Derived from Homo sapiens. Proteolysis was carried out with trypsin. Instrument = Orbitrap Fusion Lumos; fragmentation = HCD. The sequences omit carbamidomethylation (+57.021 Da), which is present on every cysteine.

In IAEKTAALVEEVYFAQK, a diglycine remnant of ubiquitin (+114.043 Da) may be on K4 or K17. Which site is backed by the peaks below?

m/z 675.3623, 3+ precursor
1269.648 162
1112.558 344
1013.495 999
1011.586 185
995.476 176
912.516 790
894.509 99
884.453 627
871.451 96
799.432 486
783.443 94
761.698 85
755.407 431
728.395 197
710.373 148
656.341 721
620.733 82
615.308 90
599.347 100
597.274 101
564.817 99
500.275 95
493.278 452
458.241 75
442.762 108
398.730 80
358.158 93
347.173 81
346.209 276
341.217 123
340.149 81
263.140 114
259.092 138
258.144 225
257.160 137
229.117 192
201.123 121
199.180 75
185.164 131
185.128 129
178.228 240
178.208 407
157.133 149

The modification must be on K4, not on K17, to fit y5 at 656.341, b8 at 912.516 and y8 at 1013.495. Modification site K4, peptide IAEK[+114.0429]TAALVEEVYFAQK.

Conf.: 99%
Peak identities: 346.209 -> y3, 493.278 -> y4, 656.341 -> y5, 755.407 -> y6, 884.453 -> y7, 1013.495 -> y8, 1112.558 -> y9, 185.128 -> b2, 728.395 -> b6, 799.432 -> b7, 912.516 -> b8, 1011.586 -> b9, 257.160 -> y2-H2O, 258.144 -> y2-NH3, 995.476 -> y8-H2O, 894.509 -> b8-H2O, 157.133 -> a2, 201.123 -> internal VE-CO, 229.117 -> internal VE, 259.092 -> internal EE, 263.140 -> internal VY, 340.149 -> internal VEE-H2O, 347.173 -> internal FAQ, 358.158 -> internal VEE